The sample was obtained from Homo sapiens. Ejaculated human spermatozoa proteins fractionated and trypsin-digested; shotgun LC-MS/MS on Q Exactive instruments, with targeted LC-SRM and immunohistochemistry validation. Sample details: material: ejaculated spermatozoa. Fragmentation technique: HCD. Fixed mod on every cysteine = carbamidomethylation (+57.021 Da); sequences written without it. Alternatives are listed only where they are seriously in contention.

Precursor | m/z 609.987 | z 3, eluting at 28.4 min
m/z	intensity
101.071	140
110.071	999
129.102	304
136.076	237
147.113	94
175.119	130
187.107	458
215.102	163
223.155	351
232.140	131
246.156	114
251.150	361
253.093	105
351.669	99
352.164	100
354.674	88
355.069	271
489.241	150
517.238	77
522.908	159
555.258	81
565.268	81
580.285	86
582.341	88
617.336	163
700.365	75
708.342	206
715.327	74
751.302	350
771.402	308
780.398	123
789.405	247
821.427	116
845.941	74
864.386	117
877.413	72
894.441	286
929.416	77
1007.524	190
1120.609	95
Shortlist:
  HLGGSQQLLNYKQEGR (0.99)
Formula: C78H126N26O25 | Calculated mass: 1826.9387 Da | Explained intensity: 57% | Taxon: Homo sapiens | Measured neutral mass: 1826.939 Da | Stretches of unproven order: G3-Q6, Q13-E14
Peak labels: {"y1": 175.119, "y2": 232.140, "y4": 489.241, "y5": 617.336, "y6": 780.398, "y7": 894.441, "y8": 1007.524, "y9": 1120.609, "y14^2+": 789.405, "y15^2+": 845.941, "b2": 251.150, "b6": 580.285, "b7": 708.342, "b7^2+": 354.674, "b8": 821.427, "y7-NH3": 877.413, "a2": 223.155, "Imm-Q": 101.071, "Imm-H": 110.071, "Imm-Y": 136.076}